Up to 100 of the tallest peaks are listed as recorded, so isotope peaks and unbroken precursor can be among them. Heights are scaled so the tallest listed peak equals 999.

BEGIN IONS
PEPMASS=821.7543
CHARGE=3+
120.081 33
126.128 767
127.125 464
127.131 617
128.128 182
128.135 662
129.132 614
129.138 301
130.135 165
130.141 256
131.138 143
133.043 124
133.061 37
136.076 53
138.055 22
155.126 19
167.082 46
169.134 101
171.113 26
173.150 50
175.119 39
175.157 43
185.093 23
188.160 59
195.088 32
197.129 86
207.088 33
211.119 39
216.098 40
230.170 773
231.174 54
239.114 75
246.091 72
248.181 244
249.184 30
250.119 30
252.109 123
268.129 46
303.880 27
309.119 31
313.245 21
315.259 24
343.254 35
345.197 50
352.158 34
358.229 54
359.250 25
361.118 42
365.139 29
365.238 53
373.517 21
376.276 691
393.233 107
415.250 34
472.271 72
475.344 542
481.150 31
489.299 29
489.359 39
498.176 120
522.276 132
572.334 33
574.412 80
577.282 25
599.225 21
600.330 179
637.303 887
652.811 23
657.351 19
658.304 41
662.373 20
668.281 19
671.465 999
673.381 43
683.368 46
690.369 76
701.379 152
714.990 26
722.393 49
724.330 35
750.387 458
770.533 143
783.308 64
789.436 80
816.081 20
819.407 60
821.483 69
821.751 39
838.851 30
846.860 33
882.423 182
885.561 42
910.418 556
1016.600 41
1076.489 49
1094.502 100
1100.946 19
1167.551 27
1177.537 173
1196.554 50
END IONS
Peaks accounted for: 126.128 reporter | 127.125 reporter | 127.131 reporter | 128.128 reporter | 128.135 reporter | 129.132 reporter | 129.138 reporter | 130.135 reporter | 130.141 reporter | 131.138 reporter | 133.043 C(cam) immonium | 136.076 Y immonium | 167.082 PS-H2O internal | 169.134 VP-CO internal | 185.093 PS internal | 197.129 VP internal | 211.119 TH-CO internal | 230.170 whole tag | 231.174 whole tag iso1 | 239.114 TH internal | 359.250 y1-NH3 | 365.238 a1 | 376.276 y1 | 393.233 b1 | 475.344 y2 | 522.276 b2 | 574.412 y3 | 637.303 b3 | 671.465 y4 | 722.393 a4 | 750.387 b4 | 770.533 y5 | 821.751 precursor^3 | 882.423 a5 | 885.561 y6 | 910.418 b5 | 1016.600 y7 | 1076.489 b7-H2O | 1094.502 b7 | 1177.537 b8-H2O
Best match: (tmt)-YEDIC(cam)PSTHN(deam)MDVPVVK(tmt) - 85% or (tmt)-YEDIC(cam)PSTHNMDVPVVK(tmt) picked at isotope +1 - 5%
The 1 Da shift has two readings: isotope or deamidation.
Mods: a TMT 6/10/11-plex tag on the N-terminus, carbamidomethylation on C5, deamidation on N10 and a TMT 6/10/11-plex tag on K17 | Chemical formula: C102[13C]8H173N23[15N]2O34S2 | Explained intensity: 79% | Bonds covered: 13 of 16 | Order not shown by the fragments: P6-S7, T8-N10

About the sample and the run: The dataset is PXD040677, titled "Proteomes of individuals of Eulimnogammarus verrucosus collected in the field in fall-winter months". Seasonal, sex-specific whole-body proteome dynamics of the winter-reproducing Lake Baikal amphipod Eulimnogammarus verrucosus were studied in field-collected adults sampled in September, November, December, January and June. Animals were multiplexed with TMT 10-plex labelling. Recorded for this sample: organism: Eulimnogammarus verrucosus; material: whole body; setting: lake littoral, field collected. Digestion of the proteins employed trypsin. Acquisition was done on Q Exactive HF. Fragment peaks have been charge-reduced to 1+ wherever their charge could be determined.